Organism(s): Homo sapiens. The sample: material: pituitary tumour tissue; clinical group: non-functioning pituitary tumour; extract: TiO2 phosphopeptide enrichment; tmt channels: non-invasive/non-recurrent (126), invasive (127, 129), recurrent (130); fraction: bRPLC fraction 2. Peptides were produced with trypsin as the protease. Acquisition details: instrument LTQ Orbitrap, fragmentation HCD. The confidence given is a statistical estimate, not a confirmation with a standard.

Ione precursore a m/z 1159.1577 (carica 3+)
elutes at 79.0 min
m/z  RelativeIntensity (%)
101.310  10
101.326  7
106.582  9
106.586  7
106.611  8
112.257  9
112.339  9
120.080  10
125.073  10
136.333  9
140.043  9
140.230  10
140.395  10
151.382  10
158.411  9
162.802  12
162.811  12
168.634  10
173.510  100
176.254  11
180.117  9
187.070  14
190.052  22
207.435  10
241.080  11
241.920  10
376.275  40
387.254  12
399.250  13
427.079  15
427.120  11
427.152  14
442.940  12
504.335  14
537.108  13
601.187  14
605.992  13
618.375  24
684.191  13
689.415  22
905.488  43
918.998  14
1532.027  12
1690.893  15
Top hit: [+42.0106]-M[+15.9949]NGEEEFFDAVTGFDSDNSSGEFSEANQK[+229.1629]
Est. probability: 60%
Observed mass: 3474.451 Da
Interpreted peaks:
376.275,y1 +K[+229.1629]
504.335,y2 +Q
618.375,y3 +N
689.415,y4 +A
905.488,y6 +SE
190.052,b1 +[+42.0106]-M[+15.9949]
601.187,b5-H2O
120.080,imm. F